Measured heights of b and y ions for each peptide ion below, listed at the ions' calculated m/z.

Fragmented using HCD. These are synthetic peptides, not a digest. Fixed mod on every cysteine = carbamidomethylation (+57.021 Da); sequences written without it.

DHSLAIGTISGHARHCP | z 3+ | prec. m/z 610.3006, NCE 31
116.071 35 y1
253.093 100 b2
276.101 10 y2
340.125 27 b3
389.182 8 y6++
417.693 8 y7++
453.209 8 b4
524.246 14 b5
568.275 12 y10++
569.261 8 y4
596.786 24 y11++
637.330 10 b6
640.298 18 y5
653.328 31 y12++
688.846 45 y13++
694.352 8 b7
745.388 37 y14++
788.904 71 y15++
795.400 10 b8
834.379 12 y7
921.411 31 y8
1192.564 12 y11

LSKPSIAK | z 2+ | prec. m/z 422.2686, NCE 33
147.113 19 y1
201.123 10 b2
218.150 13 y2
258.163 1 y5++
313.697 5 b6++
322.211 7 y6++
331.234 7 y3
365.727 9 y7++
418.266 8 y4
426.271 4 b4
513.303 5 b5
515.319 100 y5
626.387 3 b6
643.414 19 y6
730.446 33 y7

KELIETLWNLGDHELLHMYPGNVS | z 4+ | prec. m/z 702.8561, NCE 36
106.050 100 y1
205.118 24 y2
258.145 15 b2
371.229 18 b3
473.235 3 y5
484.313 15 b4
564.308 2 b9++
613.356 12 b5
681.362 41 b17+++
714.403 14 b6
725.042 20 b18+++
756.351 2 y13++
775.404 4 b13++
779.396 30 b19+++
811.747 2 b20+++
813.398 2 y21+++
827.487 16 b7
830.754 19 b21+++
839.925 4 b14++
868.769 29 b22+++
896.467 9 b15++
953.009 20 b16++
1013.567 6 b8
1021.539 18 b17++
1087.059 17 b18++
1127.609 3 b9
1168.591 30 b19++

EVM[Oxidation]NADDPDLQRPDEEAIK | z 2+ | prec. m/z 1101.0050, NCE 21
260.197 4 y2
331.234 7 y3
460.277 4 y4
561.234 6 b5
589.319 18 y5
676.261 20 b6
705.865 13 y12++
763.378 7 y13++
791.288 76 b7
801.399 6 y7
856.410 4 y15++
971.410 11 b17++
986.949 6 y17++
1003.367 11 b9
1027.952 25 b18++
1036.484 6 y18++
1198.643 14 y10
1400.611 6 b12
1410.722 100 y12
1525.749 18 y13
1612.691 10 b14
1741.733 4 b15
1870.776 4 b16

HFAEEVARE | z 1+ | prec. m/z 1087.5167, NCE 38
285.135 100 b2
304.162 6 y2
356.172 19 b3
375.199 7 y3
474.267 27 y4
485.214 25 b4
603.310 17 y5
614.257 41 b5
713.325 27 b6
784.362 7 b7
803.389 8 y7

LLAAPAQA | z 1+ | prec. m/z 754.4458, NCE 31
227.175 28 b2
298.213 8 b3
386.203 4 y4
457.241 100 y5
528.278 45 y6
641.362 10 y7
665.398 12 b7

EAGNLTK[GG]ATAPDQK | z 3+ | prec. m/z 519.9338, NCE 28
147.113 3 y1
201.087 4 b2
244.129 14 y4++
275.171 20 y2
279.648 4 y5++
330.172 2 y6++
372.151 1 b4
390.198 6 y3
485.235 2 b5
486.759 17 y8++
487.251 100 y4
500.757 1 b9++
537.283 15 y9++
558.288 40 y5
586.283 2 b6
593.825 6 y10++
650.846 2 y11++
659.336 50 y6
679.357 9 y12++
714.876 3 y13++
730.373 39 y7
899.458 1 b8
972.511 3 y8
1073.559 1 y9

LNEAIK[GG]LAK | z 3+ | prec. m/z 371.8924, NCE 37
147.113 95 y1
218.150 100 y2
228.134 52 b2
331.234 78 y3
357.177 26 b3
428.214 13 b4
573.372 46 y4
686.456 13 y5
757.493 12 y6
886.536 2 y7
896.520 2 b7

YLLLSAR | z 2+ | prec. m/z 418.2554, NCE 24
175.119 3 y1
246.156 1 y2
277.155 35 b2
280.182 2 y5++
333.188 31 y3
390.239 5 b3
446.272 33 y4
559.356 100 y5
672.440 12 y6

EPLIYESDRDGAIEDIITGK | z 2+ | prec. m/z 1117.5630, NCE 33
147.113 15 y1
204.134 44 y2
305.182 100 y3
340.187 20 b3
418.266 42 y4
453.271 9 b4
531.350 25 y5
616.334 3 b5
646.377 10 y6
745.377 4 b6
775.420 10 y7
852.392 33 b15++
888.504 3 y8
891.431 5 y16++
908.934 4 b16++
947.973 4 y17++
1016.562 10 y10
1053.042 31 y19++
1218.564 13 b10
1287.690 5 y12
1346.622 6 b12
1459.706 10 b13
1489.749 5 y14
1618.792 3 y15
1703.776 14 b15
1781.855 5 y16
1816.860 5 b16

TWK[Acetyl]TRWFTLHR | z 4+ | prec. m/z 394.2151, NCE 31
156.593 14 y2++
175.119 70 y1
213.135 9 y3++
263.658 8 y4++
288.134 10 b2
312.178 74 y2
337.193 2 y5++
372.874 3 y8+++
425.262 53 y3
429.575 12 y9+++
491.602 2 y10+++
508.283 18 y7++
526.310 75 y4
558.807 85 y8++
643.859 100 y9++
673.378 23 y5
859.457 11 y6

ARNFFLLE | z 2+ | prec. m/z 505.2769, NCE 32
148.060 40 y1
228.146 2 b2
261.145 31 y2
318.666 2 b5++
342.188 2 b3
375.208 2 b6++
489.257 10 b4
636.325 53 b5
749.409 100 b6
862.493 22 b7